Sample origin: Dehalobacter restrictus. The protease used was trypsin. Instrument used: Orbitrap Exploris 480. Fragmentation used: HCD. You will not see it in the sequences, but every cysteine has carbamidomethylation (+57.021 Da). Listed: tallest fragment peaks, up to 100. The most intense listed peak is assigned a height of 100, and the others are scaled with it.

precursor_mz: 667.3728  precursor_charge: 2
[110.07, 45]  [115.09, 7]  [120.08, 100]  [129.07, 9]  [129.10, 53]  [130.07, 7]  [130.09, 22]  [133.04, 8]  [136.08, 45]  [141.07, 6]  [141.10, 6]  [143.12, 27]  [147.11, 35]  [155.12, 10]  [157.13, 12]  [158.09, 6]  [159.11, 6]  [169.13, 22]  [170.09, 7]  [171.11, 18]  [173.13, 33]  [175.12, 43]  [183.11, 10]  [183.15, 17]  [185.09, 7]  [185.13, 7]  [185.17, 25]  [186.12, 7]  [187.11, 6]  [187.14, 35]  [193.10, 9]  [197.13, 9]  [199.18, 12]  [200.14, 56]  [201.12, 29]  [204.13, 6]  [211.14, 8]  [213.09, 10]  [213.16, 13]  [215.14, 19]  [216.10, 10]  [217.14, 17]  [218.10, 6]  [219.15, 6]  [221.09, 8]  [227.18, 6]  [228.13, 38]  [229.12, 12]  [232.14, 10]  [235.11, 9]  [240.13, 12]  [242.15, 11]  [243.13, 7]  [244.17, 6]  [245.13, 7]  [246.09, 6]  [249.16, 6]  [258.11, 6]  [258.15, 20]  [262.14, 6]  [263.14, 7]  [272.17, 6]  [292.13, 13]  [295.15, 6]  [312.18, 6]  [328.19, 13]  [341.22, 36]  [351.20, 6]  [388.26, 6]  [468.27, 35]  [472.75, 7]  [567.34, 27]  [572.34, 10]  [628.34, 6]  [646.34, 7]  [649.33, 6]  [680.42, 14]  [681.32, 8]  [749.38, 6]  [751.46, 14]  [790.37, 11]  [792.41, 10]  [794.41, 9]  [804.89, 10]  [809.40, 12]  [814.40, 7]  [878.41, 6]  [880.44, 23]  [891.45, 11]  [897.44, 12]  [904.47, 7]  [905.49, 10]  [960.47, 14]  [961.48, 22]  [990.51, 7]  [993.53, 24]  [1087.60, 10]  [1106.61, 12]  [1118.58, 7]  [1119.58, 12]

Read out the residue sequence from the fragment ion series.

The precursor is at m/z 667.3728, its charge is 2+, and its neutral mass is 1332.731 Da.

y series, reading in from the C-terminus, initial value water plus a proton (19.018):
y1 147.11: +128.09 = K
y3 388.26: +241.15 = perhaps L/I + Q (order unknown)
y5 646.34: +258.08 = tentatively E + E
y6 809.40: +163.06 = Y
y7 880.44: +71.04 = A
y8 993.53: +113.09 = L/I
y9 1106.61: +113.08 = L/I
End of the y ladder to MH+: 227.13 = perhaps A + R, or L/I + N, or Q + V (order unknown)

Reading from the N-terminal end, the b series starts at a proton (1.007):
b2 228.13: +227.12 = perhaps A + R, or L/I + N, or Q + V (order unknown)
b3 341.22: +113.09 = L/I

The steps fix (227.12 Da)LLAY(258.08 Da)(241.15 Da)K, where a mass stands for residues that they leave open. Read L as L or I.

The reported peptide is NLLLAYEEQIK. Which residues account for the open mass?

The gap of 227.12 is NL, calculated 227.127.
The gap of 258.08 is EE, calculated 258.085.
The gap of 241.15 is QI, calculated 241.143.
The peptide's calculated mass is 1332.729 Da.

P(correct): 0.99
Ion assignments: 129.10: y1-H2O, 130.09: y1-NH3, 136.08: immonium Y, 147.11: y1, 200.14: a2, 228.13: b2, 341.22: b3, 388.26: y3, 646.34: y5, 809.40: y6, 880.44: y7, 993.53: y8, 1106.61: y9
Probable second peptide in the scan: TIQVLEEEMLK (2+, m/z 666.86): 215.14: b2, 649.33: y5, 891.45: y7, 990.51: y8, 1118.58: y9